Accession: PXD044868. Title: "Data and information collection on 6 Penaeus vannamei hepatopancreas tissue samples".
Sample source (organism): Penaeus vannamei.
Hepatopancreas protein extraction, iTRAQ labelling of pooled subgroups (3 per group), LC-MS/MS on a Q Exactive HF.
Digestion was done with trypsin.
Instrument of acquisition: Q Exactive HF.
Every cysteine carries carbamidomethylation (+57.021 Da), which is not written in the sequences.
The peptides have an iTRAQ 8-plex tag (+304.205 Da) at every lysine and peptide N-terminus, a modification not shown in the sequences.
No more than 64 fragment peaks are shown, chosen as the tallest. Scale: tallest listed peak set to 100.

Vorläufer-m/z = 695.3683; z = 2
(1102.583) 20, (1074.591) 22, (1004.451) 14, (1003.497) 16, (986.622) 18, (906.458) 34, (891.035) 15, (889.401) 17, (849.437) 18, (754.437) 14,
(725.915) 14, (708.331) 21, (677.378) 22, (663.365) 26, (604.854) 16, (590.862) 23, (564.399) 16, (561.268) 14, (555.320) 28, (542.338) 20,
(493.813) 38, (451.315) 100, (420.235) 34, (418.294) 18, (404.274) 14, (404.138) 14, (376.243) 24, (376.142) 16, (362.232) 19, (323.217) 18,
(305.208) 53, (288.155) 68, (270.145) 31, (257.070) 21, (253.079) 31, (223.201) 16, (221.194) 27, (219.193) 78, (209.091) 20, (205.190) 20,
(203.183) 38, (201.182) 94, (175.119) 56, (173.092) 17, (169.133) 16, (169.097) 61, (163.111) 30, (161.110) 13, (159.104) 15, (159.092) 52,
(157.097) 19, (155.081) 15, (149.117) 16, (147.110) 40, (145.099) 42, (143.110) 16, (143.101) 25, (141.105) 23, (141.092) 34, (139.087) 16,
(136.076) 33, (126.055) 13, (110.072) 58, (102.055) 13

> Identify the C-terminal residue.
T = threonine.

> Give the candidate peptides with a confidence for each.
ATGEWGPVPAT, 0.99

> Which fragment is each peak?
102.055 is y1-H2O+ | 159.092 is W immonium | 173.092 is y2-H2O+ | 270.145 is y3-H2O+ | 288.155 is y3+ | 376.243 is b1+ | 663.365 is b4+ | 849.437 is b5+ | 906.458 is b6+ | 1003.497 is b7+ | 1102.583 is b8+

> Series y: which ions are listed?
y3.